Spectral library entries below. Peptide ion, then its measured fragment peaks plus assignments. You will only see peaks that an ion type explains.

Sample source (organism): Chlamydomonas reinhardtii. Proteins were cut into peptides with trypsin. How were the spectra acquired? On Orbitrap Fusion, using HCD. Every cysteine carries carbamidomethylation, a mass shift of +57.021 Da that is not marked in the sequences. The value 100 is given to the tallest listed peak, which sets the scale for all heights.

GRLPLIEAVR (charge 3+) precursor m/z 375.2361
158.0923 8 y1-NH3
175.1188 37 y1
214.1298 23 b2
215.1391 7 IE-CO internal
243.1339 9 IE internal
257.1606 9 y2-NH3
274.1869 12 y2
299.2185 11 a3
327.2137 82 b3
345.2239 39 y3
424.2666 7 b4
456.2562 24 y4-H2O
474.2666 100 y4
509.3557 61 a5
537.3508 99 b5
587.3511 40 y5
622.4399 8 a6
650.4365 9 b6
Confidence: secure, 99%

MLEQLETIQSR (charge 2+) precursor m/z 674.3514
217.1368 89 a2
245.1316 46 b2
262.1505 26 y2
374.1745 22 b3
390.2098 32 y3
503.2943 23 y4
604.3406 41 y5
733.3843 100 y6
846.4678 87 y7
957.5038 19 y8-NH3
974.5262 51 y8
1103.5691 47 y9
Confidence: secure, 99%

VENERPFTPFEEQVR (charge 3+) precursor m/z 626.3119
120.0808 11 F immonium
175.1187 12 y1
201.1233 31 a2
217.1334 27 PF-CO internal
229.1183 24 b2
245.1281 13 PF internal
402.2450 7 y3
452.7293 34 y7(2+)
487.2401 8 b8(2+)
503.2531 100 y8(2+)
531.2890 15 y4
628.3043 6 b5
660.3312 23 y5
703.3642 7 y11(2+)
767.8856 7 y12(2+)
807.3997 22 y6
815.9001 6 y13-H2O(2+)
824.9067 67 y13(2+)
872.4251 9 b7
880.4239 9 y14-H2O(2+)
889.4285 33 y14(2+)
904.4521 37 y7
945.4785 8 a8
955.4628 7 b8-H2O
973.4738 22 b8
1005.4996 36 y8
1249.6176 7 y10
Confidence: secure, 99%

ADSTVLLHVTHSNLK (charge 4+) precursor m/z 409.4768
110.0713 78 H immonium
129.1022 53 y1-H2O
130.0862 36 y1-NH3
147.1127 51 y1
159.0763 40 a2
187.0715 63 b2
364.2340 24 LLH internal
468.2563 85 y8(2+)
524.7977 49 y9(2+)
581.3406 100 y10(2+)
630.8741 39 y11(2+)
631.3775 59 y11(2+) 13C
699.3786 78 y6
798.4457 52 y7
935.5038 37 y8
Confidence: secure, 99%